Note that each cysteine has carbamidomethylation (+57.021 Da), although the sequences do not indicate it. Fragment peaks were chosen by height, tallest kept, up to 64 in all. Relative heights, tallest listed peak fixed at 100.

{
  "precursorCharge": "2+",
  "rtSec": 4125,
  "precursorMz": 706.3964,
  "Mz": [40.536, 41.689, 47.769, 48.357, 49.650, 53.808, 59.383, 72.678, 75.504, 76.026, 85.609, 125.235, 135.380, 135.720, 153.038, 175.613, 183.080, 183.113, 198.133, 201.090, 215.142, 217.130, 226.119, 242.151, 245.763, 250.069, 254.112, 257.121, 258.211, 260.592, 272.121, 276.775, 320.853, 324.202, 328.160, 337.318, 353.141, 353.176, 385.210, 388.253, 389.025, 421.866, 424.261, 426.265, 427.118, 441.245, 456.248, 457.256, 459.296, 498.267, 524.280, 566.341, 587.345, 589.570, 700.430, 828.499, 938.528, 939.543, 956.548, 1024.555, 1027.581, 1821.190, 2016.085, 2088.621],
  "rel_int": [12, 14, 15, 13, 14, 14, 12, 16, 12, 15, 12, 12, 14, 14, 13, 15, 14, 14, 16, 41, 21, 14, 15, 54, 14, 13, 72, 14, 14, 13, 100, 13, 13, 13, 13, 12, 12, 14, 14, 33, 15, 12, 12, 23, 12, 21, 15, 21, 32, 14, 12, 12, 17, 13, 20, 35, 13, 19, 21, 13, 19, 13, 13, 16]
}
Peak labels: y3 (388.253), y4 (459.296), y5 (587.345), y6 (700.430), y7 (828.499), y8 (956.548), y9 (1027.581), b2 (201.090), b3 (272.121), b4 (385.210), b5 (456.248), b10 (1024.555), y8-NH3 (939.543), b2-H2O (183.080), b3-H2O (254.112), internal-AQQ (328.160), internal-LAQQ (441.245), internal-QQLQ (498.267)
Proposed peptides: {"(ac)-ASALAQQLQALQK": "99%"}
Formula: C61H106N18O20
Precursor error: -3.4 ppm
Matched intensity: 43%
Bond coverage: 9 of 12
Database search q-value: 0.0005
From protein: BP28 C-terminal domain-containing protein (CHLRE_12g548000v5, A0A2K3D6D3)
Residues the ladder does not order: A1-S2, L11-K13

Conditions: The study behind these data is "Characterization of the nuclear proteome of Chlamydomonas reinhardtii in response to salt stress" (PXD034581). Species sampled: Chlamydomonas reinhardtii. Sample details: strain: CC-503 cw92 mt+; material: cells; extract: nuclear proteins; medium: TAP medium; time: 24 h. Enzyme: trypsin. Tandem mass spectra were obtained on maXis.